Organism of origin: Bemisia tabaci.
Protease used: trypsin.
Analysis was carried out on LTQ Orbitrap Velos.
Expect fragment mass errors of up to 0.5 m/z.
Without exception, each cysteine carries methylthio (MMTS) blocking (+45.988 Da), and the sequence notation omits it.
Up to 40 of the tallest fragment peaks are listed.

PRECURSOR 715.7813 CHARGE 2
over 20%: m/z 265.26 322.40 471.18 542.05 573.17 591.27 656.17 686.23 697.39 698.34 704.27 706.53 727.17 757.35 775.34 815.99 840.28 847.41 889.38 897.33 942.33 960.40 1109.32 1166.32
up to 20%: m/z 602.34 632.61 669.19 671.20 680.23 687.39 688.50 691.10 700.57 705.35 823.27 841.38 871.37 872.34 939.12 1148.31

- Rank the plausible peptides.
  EFGGTVLANACGPC
Posterior probability: 99%

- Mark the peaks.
  471.18: y4
542.05: y5
573.17: b6-H2O
591.27: b6
656.17: y6
686.23: b7-H2O
687.39: b7-H2O+i
704.27: b7
705.35: b7+i
727.17: y7
757.35: b8-H2O
775.34: b8
823.27: y8-NH3
840.28: y8
841.38: y8+i
871.37: b9-H2O
889.38: b9
942.33: b10-H2O
960.40: b10
1109.32: b11
1166.32: b12

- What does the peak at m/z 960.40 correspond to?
  m/z 960.40 is due to b10, that is, the first 10 residues (EFGGTVLANA), charge 1+.